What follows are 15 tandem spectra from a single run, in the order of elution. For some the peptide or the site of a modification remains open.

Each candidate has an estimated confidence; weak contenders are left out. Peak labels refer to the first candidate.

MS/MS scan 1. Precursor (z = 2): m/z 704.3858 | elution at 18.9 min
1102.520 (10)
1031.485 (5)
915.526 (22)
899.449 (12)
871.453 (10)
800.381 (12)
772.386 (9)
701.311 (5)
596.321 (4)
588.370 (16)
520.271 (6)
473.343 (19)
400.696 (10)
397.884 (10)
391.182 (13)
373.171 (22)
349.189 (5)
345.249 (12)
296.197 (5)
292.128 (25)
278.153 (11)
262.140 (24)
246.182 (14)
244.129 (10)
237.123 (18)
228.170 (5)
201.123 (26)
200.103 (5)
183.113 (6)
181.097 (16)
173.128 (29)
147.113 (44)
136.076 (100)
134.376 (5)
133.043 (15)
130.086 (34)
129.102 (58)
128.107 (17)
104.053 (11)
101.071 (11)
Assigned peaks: 147.11: y1, 246.18: y2, 345.25: y3, 473.34: y4, 588.37: y5, 915.53: y8, 201.12: b2, 129.10: y1-18, 130.09: y1-17, 228.17: y2-18, 183.11: b2-18, 173.13: a2, 200.10: int. QA, 244.13: int. DK, 292.13: int. YQ, 101.07: immonium Q, 136.08: immonium Y
Candidate: VTYQAQQDKVVK as its M+1 isotope (high)
Formula: C62H103N17O20
Cleavages seen: 7 of 11
Protein's organism: Mus musculus

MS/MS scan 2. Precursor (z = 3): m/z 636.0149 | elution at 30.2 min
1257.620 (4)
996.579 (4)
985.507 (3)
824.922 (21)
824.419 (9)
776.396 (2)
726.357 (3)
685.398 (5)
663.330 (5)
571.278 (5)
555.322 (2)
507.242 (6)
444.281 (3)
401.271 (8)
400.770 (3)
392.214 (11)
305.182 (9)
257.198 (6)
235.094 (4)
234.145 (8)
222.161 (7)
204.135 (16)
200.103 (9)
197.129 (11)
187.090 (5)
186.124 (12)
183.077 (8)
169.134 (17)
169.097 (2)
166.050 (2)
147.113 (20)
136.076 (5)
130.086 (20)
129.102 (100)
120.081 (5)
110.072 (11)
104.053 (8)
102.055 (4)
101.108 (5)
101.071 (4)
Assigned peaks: 147.11: y1, 204.14: y2, 305.18: y3, 392.21: y4, 507.24: y5, 663.33: y7, 726.36: y13(2+), 824.42: y15(2+), 257.20: b2, 129.10: b2(2+), 130.09: y1-17, 186.12: y2-18, 101.11: a1, 169.13: int. PV-28, 197.13: int. PV, 101.07: immonium Q, 102.06: immonium E, 120.08: immonium F, 824.92: y15(2+) 13C
Candidate: KKPVEQRDFIGVDSTGK as its M+2 isotope (high)
Formula: C83H138N24O27
Cleavages seen: 8 of 16
Protein's organism: Mus musculus

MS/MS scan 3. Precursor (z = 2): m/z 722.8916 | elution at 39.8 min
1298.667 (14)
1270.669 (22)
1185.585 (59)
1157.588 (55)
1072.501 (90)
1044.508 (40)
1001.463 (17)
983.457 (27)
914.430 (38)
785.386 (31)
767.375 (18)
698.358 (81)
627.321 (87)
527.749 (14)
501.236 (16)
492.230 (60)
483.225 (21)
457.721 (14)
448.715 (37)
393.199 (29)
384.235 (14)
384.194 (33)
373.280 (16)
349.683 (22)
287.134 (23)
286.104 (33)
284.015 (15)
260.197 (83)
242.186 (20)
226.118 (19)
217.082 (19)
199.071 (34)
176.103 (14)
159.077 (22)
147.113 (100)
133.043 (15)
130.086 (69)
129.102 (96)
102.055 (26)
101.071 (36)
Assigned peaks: 147.11: y1, 260.20: y2, 373.28: y3, 384.24: b3, 627.32: b6, 698.36: b7, 349.68: b7(2+), 785.39: b8, 393.20: b8(2+), 914.43: b9, 457.72: b9(2+), 1001.46: b10, 501.24: b10(2+), 1072.50: b11, 1185.59: b12, 1298.67: b13, 129.10: y1-18, 130.09: y1-17, 242.19: y2-18, 767.38: b8-18, 384.19: b8-18(2+), 448.72: b9-18(2+), 983.46: b10-18, 492.23: b10-18(2+), 527.75: b11-18(2+), 1044.51: a11, 1157.59: a12, 1270.67: a13, 159.08: int. AS, 199.07: int. SE-18, 217.08: int. SE, 102.06: immonium E
Candidate: (cam)-RAVAGDASESALLK (very low)

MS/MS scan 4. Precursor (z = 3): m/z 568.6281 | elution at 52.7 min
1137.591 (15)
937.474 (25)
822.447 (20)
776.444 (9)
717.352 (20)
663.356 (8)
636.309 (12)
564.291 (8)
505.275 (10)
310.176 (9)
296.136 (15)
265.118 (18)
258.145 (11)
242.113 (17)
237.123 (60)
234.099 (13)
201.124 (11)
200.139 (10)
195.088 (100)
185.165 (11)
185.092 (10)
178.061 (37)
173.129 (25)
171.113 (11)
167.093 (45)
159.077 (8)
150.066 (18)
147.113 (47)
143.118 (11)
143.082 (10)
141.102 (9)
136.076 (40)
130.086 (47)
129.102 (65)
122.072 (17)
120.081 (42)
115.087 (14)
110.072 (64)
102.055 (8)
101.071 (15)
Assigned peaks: 147.11: y1, 310.18: y2, 822.45: y6, 937.47: y7, 1137.59: y9, 195.09: b2, 296.14: b3, 129.10: y1-18, 130.09: y1-17, 636.31: b7-18, 167.09: a2, 143.12: int. GL-28, 159.08: int. TG, 171.11: int. GL, 173.13: int. LS-28, 201.12: int. LS, 258.15: int. GLS, 102.06: immonium E, 110.07: immonium H, 136.08: immonium Y
Candidate: GHTTGLSLN(deam)NERLYK (high)
Formula: C73H118N22O25
Cleavages seen: 7 of 14
Protein's organism: Mus musculus

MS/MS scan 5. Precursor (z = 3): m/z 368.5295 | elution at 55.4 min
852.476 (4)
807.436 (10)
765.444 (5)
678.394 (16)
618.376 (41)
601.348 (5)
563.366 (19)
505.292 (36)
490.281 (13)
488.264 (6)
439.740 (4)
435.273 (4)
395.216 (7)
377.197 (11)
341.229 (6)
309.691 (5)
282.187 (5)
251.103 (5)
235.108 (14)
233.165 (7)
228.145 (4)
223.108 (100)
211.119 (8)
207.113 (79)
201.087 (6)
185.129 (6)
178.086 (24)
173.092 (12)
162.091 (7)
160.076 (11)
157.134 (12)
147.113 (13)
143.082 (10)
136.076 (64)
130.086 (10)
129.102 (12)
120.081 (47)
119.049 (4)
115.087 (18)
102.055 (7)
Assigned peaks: 147.11: y1, 505.29: y4, 618.38: y5, 309.69: y5(2+), 765.44: y6, 852.48: y7, 251.10: b2, 129.10: y1-18, 130.09: y1-17, 488.26: y4-17, 601.35: y5-17, 223.11: a2, 157.13: int. IA-28, 185.13: int. IA, 207.11: int. SF-28, 228.15: int. AR, 235.11: int. SF, 341.23: int. IAR, 120.08: immonium F, 136.08: immonium Y
Candidate: SYSFIARMK as its M+1 isotope (high)
Formula: C50H79N13O13S
Cleavages seen: 5 of 8
Protein's organism: Mus musculus

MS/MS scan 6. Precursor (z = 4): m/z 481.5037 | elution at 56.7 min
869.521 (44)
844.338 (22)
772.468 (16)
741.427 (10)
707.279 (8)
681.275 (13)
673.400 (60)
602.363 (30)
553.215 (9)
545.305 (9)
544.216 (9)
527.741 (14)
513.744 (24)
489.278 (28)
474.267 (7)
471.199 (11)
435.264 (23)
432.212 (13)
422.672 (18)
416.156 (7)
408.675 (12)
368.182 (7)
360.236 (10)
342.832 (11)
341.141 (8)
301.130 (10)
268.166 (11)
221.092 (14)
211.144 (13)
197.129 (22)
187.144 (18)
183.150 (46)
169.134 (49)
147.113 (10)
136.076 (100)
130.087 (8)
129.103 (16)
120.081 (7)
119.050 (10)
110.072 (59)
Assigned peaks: 147.11: y1, 360.24: y3, 489.28: y4, 602.36: y5, 673.40: y6, 772.47: y7, 869.52: y8, 435.26: y8(2+), 221.09: b2, 544.22: b5, 707.28: b6, 844.34: b7, 422.67: b7(2+), 471.20: b8(2+), 527.74: b9(2+), 129.10: y1-18, 130.09: y1-17, 169.13: int. PV-28, 183.15: int. PL-28, 197.13: int. PV, 211.14: int. PL, 268.17: int. PVA, 301.13: int. YH, 416.16: int. HN(deam)Y, 553.22: int. HN(deam)YH, 110.07: immonium H, 136.08: immonium Y
Candidate: YGAHN(deam)YHPLPVALERGK (fairly high)
Formula: C88H131N25O24
Cleavages seen: 12 of 16
Protein's organism: Mus musculus

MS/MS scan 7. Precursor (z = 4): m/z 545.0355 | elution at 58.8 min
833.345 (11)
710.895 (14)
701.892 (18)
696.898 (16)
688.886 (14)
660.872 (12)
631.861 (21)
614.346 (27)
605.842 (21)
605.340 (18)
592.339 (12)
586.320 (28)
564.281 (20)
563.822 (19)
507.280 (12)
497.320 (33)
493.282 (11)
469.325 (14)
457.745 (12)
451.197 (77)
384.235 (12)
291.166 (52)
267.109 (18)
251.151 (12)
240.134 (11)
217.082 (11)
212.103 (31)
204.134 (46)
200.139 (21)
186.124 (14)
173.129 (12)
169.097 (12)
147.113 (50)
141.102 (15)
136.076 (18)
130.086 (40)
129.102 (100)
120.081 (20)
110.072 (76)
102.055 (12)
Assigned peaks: 147.11: y1, 204.13: y2, 291.17: y3, 451.20: y4, 564.28: y5, 457.75: b7(2+), 507.28: b8(2+), 563.82: b9(2+), 614.35: b10(2+), 129.10: y1-18, 130.09: y1-17, 186.12: y2-18, 833.35: y8-17, 605.34: b10-18(2+), 251.15: int. LH, 267.11: int. HE, 102.06: immonium E, 110.07: immonium H, 136.08: immonium Y, 605.84: b10-18(2+) 13C
Candidate: KLHEYSRVITVDGNIC(cam)SGK as its M+1 isotope (high)
Formula: C93H154N28O30S
Cleavages seen: 9 of 18
Protein's organism: Mus musculus

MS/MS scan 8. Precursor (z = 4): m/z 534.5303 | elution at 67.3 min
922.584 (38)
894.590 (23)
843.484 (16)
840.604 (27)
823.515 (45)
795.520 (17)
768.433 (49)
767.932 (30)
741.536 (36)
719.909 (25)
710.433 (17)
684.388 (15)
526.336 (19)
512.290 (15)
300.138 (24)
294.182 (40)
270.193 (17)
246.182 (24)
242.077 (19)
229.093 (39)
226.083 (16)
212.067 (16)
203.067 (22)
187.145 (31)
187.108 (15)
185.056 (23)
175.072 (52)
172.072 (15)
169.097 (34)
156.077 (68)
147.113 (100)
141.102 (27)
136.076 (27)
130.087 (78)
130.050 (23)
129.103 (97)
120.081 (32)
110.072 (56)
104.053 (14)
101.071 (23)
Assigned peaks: 147.11: y1, 294.18: y2, 767.93: y13(2+), 512.29: y13(3+), 203.07: b2, 129.10: y1-18, 130.09: y1-17, 185.06: b2-18, 242.08: b3-18, 175.07: a2, 300.14: int. PAM, 101.07: immonium Q, 104.05: immonium M, 120.08: immonium F, 136.08: immonium Y, 768.43: y13(2+) 13C
Candidate: DSGNQPPAMVPRKGQYIFK as its M+2 isotope (low)

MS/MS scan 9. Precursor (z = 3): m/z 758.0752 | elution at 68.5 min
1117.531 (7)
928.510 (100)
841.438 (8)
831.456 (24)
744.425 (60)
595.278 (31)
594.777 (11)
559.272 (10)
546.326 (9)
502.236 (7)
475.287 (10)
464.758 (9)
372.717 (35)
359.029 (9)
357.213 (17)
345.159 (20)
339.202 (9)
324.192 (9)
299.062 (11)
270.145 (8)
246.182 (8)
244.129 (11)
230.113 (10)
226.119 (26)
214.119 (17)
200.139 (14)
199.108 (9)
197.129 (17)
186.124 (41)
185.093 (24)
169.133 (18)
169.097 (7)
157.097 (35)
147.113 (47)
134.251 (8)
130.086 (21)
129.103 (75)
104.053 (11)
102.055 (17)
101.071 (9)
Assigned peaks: 147.11: y1, 246.18: y2, 475.29: y4, 546.33: y5, 324.19: y6(2+), 744.43: y7, 372.72: y7(2+), 831.46: y8, 928.51: y9, 464.76: y9(2+), 244.13: b2, 357.21: b3, 1117.53: b10, 559.27: b10(2+), 129.10: y1-18, 130.09: y1-17, 226.12: b2-18, 339.20: b3-18, 199.11: b4-17(2+), 841.44: b8-18, 157.10: int. PS-28, 185.09: int. PS, 186.12: int. GK, 230.11: int. TQ, 270.15: int. PTA, 101.07: immonium Q, 102.06: immonium E
Candidate: DKLGKETSEELLPSPTATQVK as its M+1 isotope (high)
Formula: C98H167N25O36
Cleavages seen: 11 of 20
Protein's organism: Mus musculus

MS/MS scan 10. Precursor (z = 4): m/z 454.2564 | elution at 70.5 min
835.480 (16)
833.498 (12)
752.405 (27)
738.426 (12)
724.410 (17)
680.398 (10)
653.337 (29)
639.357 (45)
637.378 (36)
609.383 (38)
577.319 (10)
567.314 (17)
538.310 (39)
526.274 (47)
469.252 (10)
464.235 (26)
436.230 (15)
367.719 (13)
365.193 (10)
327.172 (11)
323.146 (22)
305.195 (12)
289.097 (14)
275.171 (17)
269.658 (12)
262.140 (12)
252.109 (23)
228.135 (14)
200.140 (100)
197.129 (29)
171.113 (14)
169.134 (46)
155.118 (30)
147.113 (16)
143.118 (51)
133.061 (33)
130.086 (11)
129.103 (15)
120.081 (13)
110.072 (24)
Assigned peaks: 147.11: y1, 275.17: y3, 469.25: y5, 526.27: y6, 639.36: y7, 738.43: y8, 835.48: y9, 228.14: b2, 129.10: y1-18, 130.09: y1-17, 200.14: a2, 252.11: int. GGH, 323.15: int. GGHA, 365.19: int. IGGH, 538.31: int. PARVN, 637.38: int. PARVNV, 110.07: immonium H
Candidate: (cam)-GLDPARVNVPVIGGHAGK (low)

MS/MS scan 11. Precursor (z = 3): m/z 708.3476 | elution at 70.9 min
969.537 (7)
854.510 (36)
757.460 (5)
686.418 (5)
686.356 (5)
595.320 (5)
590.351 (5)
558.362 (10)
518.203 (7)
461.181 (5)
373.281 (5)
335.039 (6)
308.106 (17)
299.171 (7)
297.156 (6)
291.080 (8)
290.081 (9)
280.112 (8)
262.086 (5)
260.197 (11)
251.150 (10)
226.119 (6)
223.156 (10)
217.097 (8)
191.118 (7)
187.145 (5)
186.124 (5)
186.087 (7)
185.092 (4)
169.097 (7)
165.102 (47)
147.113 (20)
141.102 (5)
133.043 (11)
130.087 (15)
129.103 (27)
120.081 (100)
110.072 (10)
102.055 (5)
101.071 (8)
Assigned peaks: 147.11: y1, 260.20: y2, 373.28: y3, 187.15: y3(2+), 558.36: y5, 686.42: y6, 757.46: y7, 854.51: y8, 969.54: y9, 686.36: y12(2+), 308.11: b2, 129.10: y1-18, 130.09: y1-17, 280.11: a2, 141.10: int. PA-28, 169.10: int. PA, 186.09: int. QG, 262.09: int. C(cam)E-28, 290.08: int. C(cam)E, 297.16: int. PAQ, 299.17: int. GQL, 461.18: int. C(cam)K(cam)D, 518.20: int. GC(cam)K(cam)D, 595.32: int. PAQGQL, 101.07: immonium Q, 102.06: immonium E, 120.08: immonium F, 133.04: immonium C(cam)
Candidate: FC(cam)ETTIGC(cam)K(cam)DPAQGQLLK (medium)

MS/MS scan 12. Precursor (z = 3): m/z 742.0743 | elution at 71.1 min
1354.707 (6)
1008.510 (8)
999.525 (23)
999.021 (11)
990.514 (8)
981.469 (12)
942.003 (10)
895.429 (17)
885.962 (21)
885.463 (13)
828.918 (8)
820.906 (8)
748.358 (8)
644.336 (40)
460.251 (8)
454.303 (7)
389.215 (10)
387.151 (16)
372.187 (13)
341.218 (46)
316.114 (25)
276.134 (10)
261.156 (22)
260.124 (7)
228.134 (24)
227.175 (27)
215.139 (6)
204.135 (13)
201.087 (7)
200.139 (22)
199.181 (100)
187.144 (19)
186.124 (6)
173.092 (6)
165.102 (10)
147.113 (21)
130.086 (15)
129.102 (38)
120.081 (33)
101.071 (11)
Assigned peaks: 147.11: y1, 204.14: y2, 261.16: y3, 389.22: y4, 460.25: y5, 644.34: y7, 828.92: y15(2+), 885.46: y16(2+), 942.00: y17(2+), 999.02: y18(2+), 227.18: b2, 341.22: b3, 454.30: b4, 129.10: y1-18, 130.09: y1-17, 186.12: y2-18, 372.19: y4-17, 990.51: y18-17(2+), 199.18: a2, 200.14: int. IN-28, 228.13: int. IN, 101.07: immonium Q, 885.96: y16(2+) 13C, 999.53: y18(2+) 13C
Candidate: LINLLQERVKNEEPSAQGGK as its M+1 isotope (high)
Formula: C95H163N29O32
Cleavages seen: 10 of 19
Protein's organism: Mus musculus

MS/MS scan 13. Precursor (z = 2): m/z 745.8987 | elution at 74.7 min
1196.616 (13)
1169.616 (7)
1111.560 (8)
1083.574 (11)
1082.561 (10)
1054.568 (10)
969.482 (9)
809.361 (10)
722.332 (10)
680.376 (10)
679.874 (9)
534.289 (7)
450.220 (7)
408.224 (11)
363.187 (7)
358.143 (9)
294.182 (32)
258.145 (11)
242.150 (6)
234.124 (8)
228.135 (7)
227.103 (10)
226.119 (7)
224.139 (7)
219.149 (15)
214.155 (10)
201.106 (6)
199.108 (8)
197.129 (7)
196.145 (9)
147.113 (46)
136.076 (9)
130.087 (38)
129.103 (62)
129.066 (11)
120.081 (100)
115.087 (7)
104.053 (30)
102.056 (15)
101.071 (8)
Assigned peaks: 147.11: y1, 294.18: y2, 408.22: y3, 679.87: y12(2+), 358.14: b3, 969.48: b9, 1082.56: b10, 1196.62: b11, 129.10: y1-18, 130.09: y1-17, 201.11: a2, 1054.57: a10, 199.11: int. TP, 227.10: int. PE, 228.14: int. LN, 102.06: immonium E, 104.05: immonium M, 120.08: immonium F, 680.38: y12(2+) 13C, 1083.57: b10 13C
Candidate: MPESVRTPALNFK as its M+1 isotope (high)
Formula: C66H108N18O19S
Cleavages seen: 6 of 12
Protein's organism: Mus musculus

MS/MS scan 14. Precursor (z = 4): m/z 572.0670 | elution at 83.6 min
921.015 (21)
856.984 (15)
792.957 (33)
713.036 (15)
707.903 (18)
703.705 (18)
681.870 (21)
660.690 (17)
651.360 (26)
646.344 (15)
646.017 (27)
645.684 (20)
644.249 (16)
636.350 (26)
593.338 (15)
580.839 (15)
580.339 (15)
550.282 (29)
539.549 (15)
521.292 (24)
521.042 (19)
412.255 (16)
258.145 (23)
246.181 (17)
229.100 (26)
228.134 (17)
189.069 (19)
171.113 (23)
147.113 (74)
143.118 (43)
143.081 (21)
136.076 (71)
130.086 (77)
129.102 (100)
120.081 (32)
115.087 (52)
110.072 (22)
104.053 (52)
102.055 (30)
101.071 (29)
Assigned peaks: 147.11: y1, 246.18: y2, 651.36: y11(2+), 707.90: y12(2+), 792.96: y14(2+), 856.98: y15(2+), 921.02: y17(2+), 143.08: b2, 129.10: y1-18, 130.09: y1-17, 115.09: a2, 228.13: int. GLG, 412.26: int. QGLI, 101.07: immonium Q, 104.05: immonium M
Candidate: AAMGLGAQGLILSRDNKDQVVK as its M+1 isotope (fairly high)
Formula: C97H170N30O31S
Cleavages seen: 8 of 21
Protein's organism: Mus musculus

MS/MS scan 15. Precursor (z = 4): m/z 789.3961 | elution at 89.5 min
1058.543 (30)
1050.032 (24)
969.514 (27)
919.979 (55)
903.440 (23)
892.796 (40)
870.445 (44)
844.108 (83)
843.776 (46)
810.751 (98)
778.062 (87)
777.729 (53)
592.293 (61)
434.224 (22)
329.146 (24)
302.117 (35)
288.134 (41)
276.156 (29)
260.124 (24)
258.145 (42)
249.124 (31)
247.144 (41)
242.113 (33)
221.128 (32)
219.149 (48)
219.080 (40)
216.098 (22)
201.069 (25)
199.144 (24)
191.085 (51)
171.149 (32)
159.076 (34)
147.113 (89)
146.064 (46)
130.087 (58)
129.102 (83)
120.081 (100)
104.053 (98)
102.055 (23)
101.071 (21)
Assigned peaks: 147.11: y1, 276.16: y2, 434.22: y4, 592.29: y6, 903.44: y9, 1058.54: y20(2+), 777.73: y22(3+), 810.75: y23(3+), 843.78: y24(3+), 892.80: y25(3+), 219.08: b2, 129.10: y1-18, 130.09: y1-17, 258.15: y2-18, 288.13: y6-17(2+), 1050.03: y20-17(2+), 201.07: b2-18, 302.12: b3-18, 191.09: a2, 159.08: int. TG, 171.15: int. VV-28, 199.14: int. VV, 216.10: int. SQ, 219.15: int. FV-28, 221.13: int. TF-28, 242.11: int. TGT-18, 247.14: int. FV, 249.12: int. TF, 260.12: int. TGT, 101.07: immonium Q, 102.06: immonium E, 104.05: immonium M, 120.08: immonium F, 778.06: y22(3+) 13C, 844.11: y24(3+) 13C
Candidate: MSTGTFVVSQPLNYRGGARVEPVDASGTEK as its M+1 isotope (fairly high)
Formula: C135H217N39O46S
Cleavages seen: 11 of 29
Protein's organism: Mus musculus

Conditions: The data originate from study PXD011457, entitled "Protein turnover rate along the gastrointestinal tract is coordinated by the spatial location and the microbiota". The biological source of the sample is Mus musculus. Epithelial cells were lysed in boiling SDS buffer, digested with LysC by FASP and fractionated by SAX into pH fractions. Mucus samples were prepared by FASP with guanidinium chloride. Analysis was by nanoLC-MS/MS on a Q Exactive. The fragmentation method was HCD.